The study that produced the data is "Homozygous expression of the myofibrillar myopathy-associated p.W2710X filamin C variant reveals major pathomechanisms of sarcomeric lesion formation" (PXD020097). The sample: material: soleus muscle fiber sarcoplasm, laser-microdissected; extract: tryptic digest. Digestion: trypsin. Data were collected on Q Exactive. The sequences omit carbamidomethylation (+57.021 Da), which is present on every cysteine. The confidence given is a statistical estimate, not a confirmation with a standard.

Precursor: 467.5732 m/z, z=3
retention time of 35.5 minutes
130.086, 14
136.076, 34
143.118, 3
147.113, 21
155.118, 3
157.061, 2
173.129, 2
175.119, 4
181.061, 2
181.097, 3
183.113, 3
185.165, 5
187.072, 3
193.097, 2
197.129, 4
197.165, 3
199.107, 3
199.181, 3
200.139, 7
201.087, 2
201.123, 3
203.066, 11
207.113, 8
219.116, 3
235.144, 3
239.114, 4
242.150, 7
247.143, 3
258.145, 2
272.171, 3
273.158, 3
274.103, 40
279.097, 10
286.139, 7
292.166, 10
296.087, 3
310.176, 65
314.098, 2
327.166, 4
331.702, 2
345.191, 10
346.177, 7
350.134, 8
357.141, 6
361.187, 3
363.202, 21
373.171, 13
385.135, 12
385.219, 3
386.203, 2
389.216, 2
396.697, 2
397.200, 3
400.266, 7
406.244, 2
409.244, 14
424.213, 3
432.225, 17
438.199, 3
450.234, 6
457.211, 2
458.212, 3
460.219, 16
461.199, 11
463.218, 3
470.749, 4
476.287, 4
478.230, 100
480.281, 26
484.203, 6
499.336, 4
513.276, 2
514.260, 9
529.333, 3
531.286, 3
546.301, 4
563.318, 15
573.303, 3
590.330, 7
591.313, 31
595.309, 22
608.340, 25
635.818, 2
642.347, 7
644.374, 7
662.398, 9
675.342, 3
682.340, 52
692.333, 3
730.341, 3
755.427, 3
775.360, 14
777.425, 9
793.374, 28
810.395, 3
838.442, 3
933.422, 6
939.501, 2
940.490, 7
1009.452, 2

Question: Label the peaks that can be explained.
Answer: 147.113 y1, 310.176 y2, 409.244 y3, 480.281 y4, 595.309 y5, 682.340 y6, 810.395 y7, 200.139 b2, 363.202 b3, 478.230 b4, 591.313 b5, 130.086 y1-NH3, 292.166 y2-H2O, 793.374 y7-NH3, 396.697 y7-H2O++, 183.113 b2-NH3, 345.191 b3-H2O, 346.177 b3-NH3, 460.219 b4-H2O, 461.199 b4-NH3, 573.303 b5-H2O, 450.234 a4, 563.318 a5, 187.072 int DA, 203.066 int SD, 242.150 int LQ, 274.103 int SDA, 279.097 int YD, 286.139 int DAV, 350.134 int AYD, 373.171 int SDAV, 463.218 int AYDL, 136.076 imm. Y

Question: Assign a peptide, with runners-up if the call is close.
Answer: KAYDLQSDAVYK (0.99)
Probably mixed in: LKAEAELLQQQK [z=3] - 531.286 y4, 642.347 b6, 644.374 y5, 755.427 b7